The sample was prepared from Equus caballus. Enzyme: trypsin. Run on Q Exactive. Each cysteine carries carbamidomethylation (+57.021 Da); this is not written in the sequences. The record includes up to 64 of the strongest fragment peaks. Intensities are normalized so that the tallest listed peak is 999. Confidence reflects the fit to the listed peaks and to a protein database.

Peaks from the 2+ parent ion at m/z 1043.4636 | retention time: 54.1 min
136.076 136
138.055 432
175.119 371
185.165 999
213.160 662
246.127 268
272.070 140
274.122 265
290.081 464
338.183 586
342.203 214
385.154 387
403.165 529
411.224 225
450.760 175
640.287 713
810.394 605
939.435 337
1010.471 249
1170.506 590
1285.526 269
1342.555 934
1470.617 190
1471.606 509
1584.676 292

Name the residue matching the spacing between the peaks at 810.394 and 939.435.
Gap 129.041: glutamate (E), residue mass 129.043.

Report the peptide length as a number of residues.
Residues: 18.

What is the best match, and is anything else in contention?
LVECLEGN[+0.9840]CAEGLGMNYR
Assignment confidence: 99%

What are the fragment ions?
y(1)+ +R (175.119) | y(2)+ +Y (338.183) | y(5)+ +GMN (640.287) | y(7)+ +GL (810.394) | y(8)+ +E (939.435) | y(9)+ +A (1010.471) | y(10)+ +C (1170.506) | y(11)+ +N[+0.9840] (1285.526) | y(12)+ +G (1342.555) | y(13)+ +E (1471.606) | y(14)+ +L (1584.676) | b(2)+ +LV (213.160) | b(3)+ +E (342.203) | a(2)+ (185.165) | CL-CO internal (246.127) | EC-H2O internal (272.070) | CL internal (274.122) | EC internal (290.081) | ECL-H2O internal (385.154) | ECL internal (403.165) | imm Y (136.076)